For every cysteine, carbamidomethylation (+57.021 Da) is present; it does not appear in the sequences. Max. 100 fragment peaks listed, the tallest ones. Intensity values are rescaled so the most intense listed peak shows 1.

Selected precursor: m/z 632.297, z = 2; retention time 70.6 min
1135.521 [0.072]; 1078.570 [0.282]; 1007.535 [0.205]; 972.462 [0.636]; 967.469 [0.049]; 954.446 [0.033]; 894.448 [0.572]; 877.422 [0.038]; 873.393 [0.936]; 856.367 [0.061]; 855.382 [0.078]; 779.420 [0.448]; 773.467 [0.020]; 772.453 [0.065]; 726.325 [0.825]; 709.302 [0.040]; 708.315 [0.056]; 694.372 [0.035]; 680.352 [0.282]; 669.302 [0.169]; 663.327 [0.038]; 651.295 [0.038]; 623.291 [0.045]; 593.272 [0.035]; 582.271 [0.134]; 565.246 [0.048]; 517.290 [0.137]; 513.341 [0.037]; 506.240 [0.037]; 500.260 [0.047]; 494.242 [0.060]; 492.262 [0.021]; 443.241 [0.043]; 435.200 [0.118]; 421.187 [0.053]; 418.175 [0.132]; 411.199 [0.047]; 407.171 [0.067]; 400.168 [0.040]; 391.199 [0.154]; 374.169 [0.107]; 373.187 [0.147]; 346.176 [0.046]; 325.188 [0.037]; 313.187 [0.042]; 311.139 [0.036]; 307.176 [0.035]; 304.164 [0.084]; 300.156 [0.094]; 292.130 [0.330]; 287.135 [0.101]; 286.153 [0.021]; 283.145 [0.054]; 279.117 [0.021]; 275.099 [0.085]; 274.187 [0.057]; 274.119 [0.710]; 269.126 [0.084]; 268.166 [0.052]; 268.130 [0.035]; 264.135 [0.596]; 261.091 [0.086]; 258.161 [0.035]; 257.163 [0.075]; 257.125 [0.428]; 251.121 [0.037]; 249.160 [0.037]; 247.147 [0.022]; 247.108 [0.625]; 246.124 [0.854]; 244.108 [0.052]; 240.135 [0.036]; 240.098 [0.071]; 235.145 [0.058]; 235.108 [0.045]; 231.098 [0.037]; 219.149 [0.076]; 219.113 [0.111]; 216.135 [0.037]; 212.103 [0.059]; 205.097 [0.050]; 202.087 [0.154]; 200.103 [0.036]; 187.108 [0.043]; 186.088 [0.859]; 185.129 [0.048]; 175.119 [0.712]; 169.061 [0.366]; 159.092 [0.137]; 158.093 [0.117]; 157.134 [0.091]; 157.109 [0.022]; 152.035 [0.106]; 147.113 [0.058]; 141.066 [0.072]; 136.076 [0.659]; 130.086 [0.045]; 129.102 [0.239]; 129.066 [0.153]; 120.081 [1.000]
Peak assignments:
175.119 → y1 +R
304.164 → y2 +E
435.200 → y3 +M
582.271 → y4 +F
669.302 → y5 +S
726.325 → y6 +G
873.393 → y7 +F
972.462 → y8 +V
1135.521 → y9 +Y
292.130 → b2 +QY
391.199 → b3 +V
157.109 → y1-H2O
158.093 → y1-NH3
286.153 → y2-H2O
287.135 → y2-NH3
418.175 → y3-NH3
565.246 → y4-NH3
651.295 → y5-H2O
708.315 → y6-H2O
709.302 → y6-NH3
855.382 → y7-H2O
856.367 → y7-NH3
954.446 → y8-H2O
274.119 → b2-H2O
373.187 → b3-H2O
374.169 → b3-NH3
264.135 → a2
623.291 → prec-H2O²⁺
205.097 → int FG
219.149 → int VF-CO
235.108 → int SF
247.147 → int VF
251.121 → int FM-CO
261.091 → int ME
279.117 → int FM
120.081 → imm F
136.076 → imm Y
Top hit: QYVFGSFMER
Match confidence: confident
Not ruled out: none in contention
Mods: none
Calculated monoisotopic mass: 1262.5754 Da
Bonds covered: 9 of 9
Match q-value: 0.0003
Neutral mass: 1262.579 Da
Order taken from the database: none
Probable second peptide in the scan: GQAIDVYGWVR (2+), giving b2 186.088, b3 257.125, y2 274.187, y4 517.290, y5 680.352, y6 779.420, y7 894.448, y8 1007.535, y9 1078.570

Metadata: Digested with trypsin. Acquisition details: instrument Q Exactive, fragmentation HCD.